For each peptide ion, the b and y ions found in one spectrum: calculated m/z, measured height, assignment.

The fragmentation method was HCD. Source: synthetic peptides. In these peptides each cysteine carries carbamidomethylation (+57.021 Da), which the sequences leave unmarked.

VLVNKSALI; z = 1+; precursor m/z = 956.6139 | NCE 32
#1 213.160:100 = b2
#2 641.398:46 = b6
#3 712.435:40 = b7
#4 531.350:30 = y5
#5 312.228:28 = b3
#6 426.271:28 = b4
#7 645.393:25 = y6
#8 825.519:24 = b8
#9 554.366:19 = b5
#10 744.461:11 = y7

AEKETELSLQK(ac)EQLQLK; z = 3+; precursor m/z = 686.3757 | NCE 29
#1 928.546:100 = y7
#2 758.441:87 = y6
#3 1056.605:43 = y8
#4 888.431:39 = b8
#5 260.197:36 = y2
#6 801.399:34 = b7
#7 629.398:32 = y5
#8 147.113:31 = y1
#9 501.340:31 = y4
#10 388.255:28 = y3
#11 688.315:26 = b6
#12 528.806:19 = y8²⁺
#13 464.777:17 = y7²⁺
#14 1001.515:17 = b9
#15 1129.573:17 = b10
#16 650.343:10 = b11²⁺
#17 585.348:9 = y9²⁺
#18 329.182:8 = b3
#19 458.225:8 = b4
#20 1169.689:8 = y9
#21 559.272:7 = b5
#22 1256.721:7 = y10
#23 201.087:4 = b2
#24 444.719:3 = b8²⁺

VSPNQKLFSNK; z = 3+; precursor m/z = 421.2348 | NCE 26
#1 538.298:100 = y9²⁺
#2 581.814:43 = y10²⁺
#3 187.108:17 = b2
#4 489.772:9 = y8²⁺
#5 495.256:6 = y4
#6 608.340:4 = y5
#7 348.188:3 = y3
#8 736.435:3 = y6
#9 864.494:3 = y7
#10 147.113:2 = y1
#11 261.156:2 = y2
#12 978.537:2 = y8

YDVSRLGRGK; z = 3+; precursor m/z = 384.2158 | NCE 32
#1 494.288:100 = y9²⁺
#2 436.775:57 = y8²⁺
#3 387.241:13 = y7²⁺
#4 530.341:9 = y5
#5 147.113:5 = y1
#6 417.257:5 = y4
#7 279.098:4 = b2
#8 204.134:3 = y2
#9 343.725:1 = y6²⁺

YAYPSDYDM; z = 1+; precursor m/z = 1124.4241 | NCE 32
#1 727.260:100 = y6
#2 235.108:26 = b2
#3 890.324:24 = y7
#4 265.085:15 = y2
#5 398.171:9 = b3
#6 697.283:8 = b6
#7 428.149:6 = y3
#8 630.208:6 = y5
#9 150.058:2 = y1

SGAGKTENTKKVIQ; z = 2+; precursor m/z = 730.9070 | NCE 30
#1 657.872:100 = b13²⁺
#2 601.330:55 = b12²⁺
#3 658.880:30 = y12²⁺
#4 147.076:25 = y1
#5 260.160:25 = y2
#6 487.324:15 = y4
#7 551.796:15 = b11²⁺
#8 1060.600:15 = y9
#9 623.362:10 = y11²⁺
#10 974.490:10 = b10
#11 1201.654:10 = b12
#12 401.214:8 = b5
#13 959.552:8 = y8
#14 1102.585:8 = b11
#15 216.098:5 = b3
#16 273.119:5 = b4
#17 502.262:5 = b6
#18 594.851:5 = y10²⁺
#19 631.305:5 = b7
#20 745.348:5 = b8
#21 830.509:5 = y7
#22 846.395:5 = b9
#23 1314.738:5 = b13
#24 145.061:2 = b2

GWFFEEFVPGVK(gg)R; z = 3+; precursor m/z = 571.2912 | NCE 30
#1 670.399:100 = y5
#2 335.703:54 = y5²⁺
#3 244.108:25 = b2
#4 573.347:9 = y4
#5 769.468:8 = y6
#6 796.330:6 = b6
#7 916.536:5 = y7
#8 391.176:4 = b3
#9 943.398:4 = b7
#10 1045.579:4 = y8
#11 175.119:2 = y1
#12 385.238:2 = y6²⁺
#13 417.257:2 = y2
#14 516.325:2 = y3
#15 538.245:2 = b4
#16 667.287:2 = b5
#17 734.883:2 = y11²⁺
#18 1174.621:2 = y9

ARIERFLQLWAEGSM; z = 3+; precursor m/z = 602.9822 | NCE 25
#1 829.444:100 = b14²⁺
#2 785.928:74 = b13²⁺
#3 757.417:73 = b12²⁺
#4 692.896:49 = b11²⁺
#5 150.058:48 = y1
#6 657.378:27 = b10²⁺
#7 237.090:20 = y2
#8 564.338:9 = b9²⁺
#9 294.112:7 = y3
#10 423.154:4 = y4
#11 507.796:4 = b8²⁺
#12 494.192:2 = y5

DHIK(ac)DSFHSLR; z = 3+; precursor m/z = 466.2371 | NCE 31
#1 253.093:100 = b2
#2 375.235:74 = y3
#3 512.294:68 = y4
#4 516.267:54 = y8²⁺
#5 256.651:48 = y4²⁺
#6 861.421:39 = y7
#7 572.809:35 = y9²⁺
#8 366.177:22 = b3
#9 373.701:20 = y6²⁺
#10 746.394:20 = y6
#11 175.119:19 = y1
#12 651.310:18 = b5
#13 536.283:15 = b4
#14 738.342:13 = b6
#15 1031.527:10 = y8
#16 288.203:9 = y2
#17 431.214:9 = y7²⁺
#18 369.674:4 = b6²⁺
#19 885.410:4 = b7
#20 326.158:1 = b5²⁺
#21 511.738:1 = b8²⁺